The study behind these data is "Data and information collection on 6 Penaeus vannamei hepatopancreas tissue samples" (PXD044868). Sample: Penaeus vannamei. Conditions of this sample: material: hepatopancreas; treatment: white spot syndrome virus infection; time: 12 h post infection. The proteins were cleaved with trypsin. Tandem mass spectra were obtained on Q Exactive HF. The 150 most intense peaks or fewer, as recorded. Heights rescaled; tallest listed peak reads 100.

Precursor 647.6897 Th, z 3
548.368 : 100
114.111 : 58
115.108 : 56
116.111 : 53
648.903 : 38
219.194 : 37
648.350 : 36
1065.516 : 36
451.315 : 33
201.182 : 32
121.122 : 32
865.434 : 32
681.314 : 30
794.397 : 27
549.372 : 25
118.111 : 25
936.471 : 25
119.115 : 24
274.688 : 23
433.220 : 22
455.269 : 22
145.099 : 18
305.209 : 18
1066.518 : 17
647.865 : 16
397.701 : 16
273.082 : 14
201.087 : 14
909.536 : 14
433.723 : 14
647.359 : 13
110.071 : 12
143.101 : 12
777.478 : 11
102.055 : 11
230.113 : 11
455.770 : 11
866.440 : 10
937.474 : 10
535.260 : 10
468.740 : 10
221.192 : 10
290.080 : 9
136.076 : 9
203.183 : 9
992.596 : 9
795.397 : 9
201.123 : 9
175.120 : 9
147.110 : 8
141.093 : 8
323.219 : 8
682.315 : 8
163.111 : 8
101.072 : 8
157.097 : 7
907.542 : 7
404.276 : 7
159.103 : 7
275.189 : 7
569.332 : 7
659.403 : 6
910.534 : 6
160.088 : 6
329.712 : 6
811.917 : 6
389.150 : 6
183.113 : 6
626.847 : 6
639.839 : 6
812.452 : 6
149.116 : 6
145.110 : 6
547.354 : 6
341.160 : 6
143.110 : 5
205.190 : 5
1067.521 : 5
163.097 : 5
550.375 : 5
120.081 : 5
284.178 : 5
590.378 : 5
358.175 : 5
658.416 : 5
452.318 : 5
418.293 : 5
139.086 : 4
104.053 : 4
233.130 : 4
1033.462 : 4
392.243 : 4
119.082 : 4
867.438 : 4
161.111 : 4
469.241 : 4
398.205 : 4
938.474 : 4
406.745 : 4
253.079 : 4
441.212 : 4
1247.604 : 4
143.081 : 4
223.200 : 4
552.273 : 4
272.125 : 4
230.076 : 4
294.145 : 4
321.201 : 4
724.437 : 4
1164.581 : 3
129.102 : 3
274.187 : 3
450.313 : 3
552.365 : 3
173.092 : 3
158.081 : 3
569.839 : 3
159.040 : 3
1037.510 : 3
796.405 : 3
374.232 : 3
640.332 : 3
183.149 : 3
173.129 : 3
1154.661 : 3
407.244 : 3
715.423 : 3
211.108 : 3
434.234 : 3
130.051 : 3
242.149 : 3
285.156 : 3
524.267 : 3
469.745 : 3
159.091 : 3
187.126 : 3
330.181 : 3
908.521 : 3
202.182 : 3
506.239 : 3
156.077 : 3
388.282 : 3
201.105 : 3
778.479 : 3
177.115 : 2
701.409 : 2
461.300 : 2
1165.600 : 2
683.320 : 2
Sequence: [+304.2054]-SC[+57.0215]ELAAEVTQPK[+304.2054] (99%)
Modified residues: an iTRAQ 8-plex tag on the N-terminus, carbamidomethylation on C2 and an iTRAQ 8-plex tag on K12
Formula: C69[13C]14H141N21[15N]2O27S
Precursor error: -1.3 ppm
Explained intensity: 48%
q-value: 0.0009
Stretches of unproven order: T9-Q10
Explained peaks: 451.315 is y1 +K[+304.2054] | 548.368 is y2 +P | 274.688 is y2++ | 777.478 is y4 +TQ | 392.243 is b1 +[+304.2054]-S | 552.273 is b2 +C[+57.0215] | 681.314 is b3 +E | 794.397 is b4 +L | 865.434 is b5 +A | 936.471 is b6 +A | 1065.516 is b7 +E | 1164.581 is b8 +V | 658.416 is y3-H2O | 659.403 is y3-NH3 | 272.125 is internal AAE | 101.072 is imm(Q) | 102.055 is imm(E) | 305.209 is cleaved tag | 114.111 is reporter ion | 115.108 is reporter ion | 116.111 is reporter ion | 118.111 is reporter ion | 119.115 is reporter ion | 121.122 is reporter ion | 275.189 is y2++ iso1 | 452.318 is y1 iso1 | 549.372 is y2 iso1 | 550.375 is y2 iso2 | 682.315 is b3 iso1 | 683.320 is b3 iso2 | 778.479 is y4 iso1 | 795.397 is b4 iso1 | 796.405 is b4 iso2 | 866.440 is b5 iso1 | 867.438 is b5 iso2 | 937.474 is b6 iso1 | 938.474 is b6 iso2 | 1066.518 is b7 iso1 | 1067.521 is b7 iso2